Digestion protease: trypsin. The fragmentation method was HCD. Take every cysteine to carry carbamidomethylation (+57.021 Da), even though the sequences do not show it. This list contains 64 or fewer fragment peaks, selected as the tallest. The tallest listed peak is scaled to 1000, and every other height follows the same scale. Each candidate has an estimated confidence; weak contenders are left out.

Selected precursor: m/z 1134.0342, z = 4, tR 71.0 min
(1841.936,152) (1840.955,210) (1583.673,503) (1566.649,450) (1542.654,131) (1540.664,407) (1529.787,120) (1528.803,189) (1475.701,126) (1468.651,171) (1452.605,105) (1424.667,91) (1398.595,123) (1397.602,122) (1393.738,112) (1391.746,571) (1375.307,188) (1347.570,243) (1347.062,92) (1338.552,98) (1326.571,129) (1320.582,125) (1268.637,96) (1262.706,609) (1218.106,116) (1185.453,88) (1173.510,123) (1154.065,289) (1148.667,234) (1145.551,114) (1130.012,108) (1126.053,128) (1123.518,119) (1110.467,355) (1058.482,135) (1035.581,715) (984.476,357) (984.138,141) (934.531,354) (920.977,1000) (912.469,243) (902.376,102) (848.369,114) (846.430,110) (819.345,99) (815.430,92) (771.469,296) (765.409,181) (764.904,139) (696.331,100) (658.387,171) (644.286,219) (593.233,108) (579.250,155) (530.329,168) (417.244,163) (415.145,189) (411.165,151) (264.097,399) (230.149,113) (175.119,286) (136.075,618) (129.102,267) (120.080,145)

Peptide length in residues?
38 residues in total.

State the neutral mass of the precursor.
The value is 4532.108 Da, the product of (m/z − 1.00728) and 4.

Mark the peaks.
imm F 120.080, imm Y 136.075, y1 175.119, TK internal 230.149, b2 264.097, b3 411.165, DPSD internal 415.145, y3 417.244, y4 530.329, PNTHE internal 579.250, b9²⁺ 593.233, PSDDTK internal 644.286, y5 658.387, y12²⁺ 764.904, y12²⁺+i 765.409, y6 771.469, y13²⁺ 815.430, y15-NH3²⁺ 912.469, y15²⁺ 920.977, y7 934.531, y25³⁺ 984.138, y25³⁺+i 984.476, y8 1035.581, y19-NH3²⁺ 1145.551, y9 1148.667, y19²⁺ 1154.065, b9 1185.453, y20²⁺ 1218.106, y10 1262.706, y21²⁺ 1268.637, b23-NH3²⁺ 1338.552, b23²⁺ 1347.062, b23²⁺+i 1347.570, y11 1391.746, b11 1397.602, b11+i 1398.595, b25²⁺ 1452.605, b12 1468.651, y25²⁺ 1475.701, y12 1528.803, b13-NH3 1566.649, b13 1583.673, y15 1840.955

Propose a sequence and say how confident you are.
(+43.01)-GYFDEEMNRVLADPSDDTKGFFDPNTHENLTYLQLLER
Estimated probability: 99%

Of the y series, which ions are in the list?
y1, y3, y4, y5, y6, y7, y8, y9, y10, y11, y12, y13, y15, y19, y20, y21 and y25.

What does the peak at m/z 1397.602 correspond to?
That peak, m/z 1397.602, is b11: the first 11 residues (GYFDEEMNRVL), charge 1+.

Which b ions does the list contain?
b2, b3, b9, b11, b12, b13, b23 and b25.

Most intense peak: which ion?
m/z 920.977 is assigned as y15²⁺, that is, the last 15 residues (PNTHENLTYLQLLER), charge 2+.